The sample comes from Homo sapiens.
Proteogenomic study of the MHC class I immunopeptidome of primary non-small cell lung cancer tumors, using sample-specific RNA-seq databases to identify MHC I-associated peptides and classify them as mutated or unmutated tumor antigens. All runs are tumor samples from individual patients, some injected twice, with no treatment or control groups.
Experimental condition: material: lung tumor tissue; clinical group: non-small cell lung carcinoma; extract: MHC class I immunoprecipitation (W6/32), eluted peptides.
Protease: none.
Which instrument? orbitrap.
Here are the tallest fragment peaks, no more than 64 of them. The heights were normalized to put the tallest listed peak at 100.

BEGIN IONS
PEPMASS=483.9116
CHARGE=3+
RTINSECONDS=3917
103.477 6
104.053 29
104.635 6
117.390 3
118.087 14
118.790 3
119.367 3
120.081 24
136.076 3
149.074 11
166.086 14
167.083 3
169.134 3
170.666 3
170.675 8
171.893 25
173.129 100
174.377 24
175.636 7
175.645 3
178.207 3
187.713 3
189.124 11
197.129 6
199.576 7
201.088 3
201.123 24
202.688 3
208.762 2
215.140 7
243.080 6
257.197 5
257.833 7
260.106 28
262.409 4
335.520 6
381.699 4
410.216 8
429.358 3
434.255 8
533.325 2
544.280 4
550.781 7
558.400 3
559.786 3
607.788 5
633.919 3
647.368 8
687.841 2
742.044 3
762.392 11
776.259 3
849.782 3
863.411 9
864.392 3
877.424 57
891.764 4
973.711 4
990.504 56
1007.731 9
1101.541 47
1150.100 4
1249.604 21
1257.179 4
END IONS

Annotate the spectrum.
434.255 -> y3+ +MRK | 533.325 -> y4+ +V | 647.368 -> y5+ +N | 762.392 -> y6+ +D | 381.699 -> y6++ | 877.424 -> y7+ +D | 990.504 -> y8+ +I | 559.786 -> y9++ +Q | 1249.604 -> y10+ +M | 201.123 -> b2+ +SL | 1101.541 -> y9-NH3+ | 550.781 -> y9-H2O++ | 173.129 -> a2+ | 260.106 -> internal MQ | 104.053 -> imm. M

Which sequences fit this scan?
  SLMQIDDNVMRK 0.99

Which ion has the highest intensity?
m/z 173.129 is a2+: the first 2 residues (SL), charge 1+, minus CO.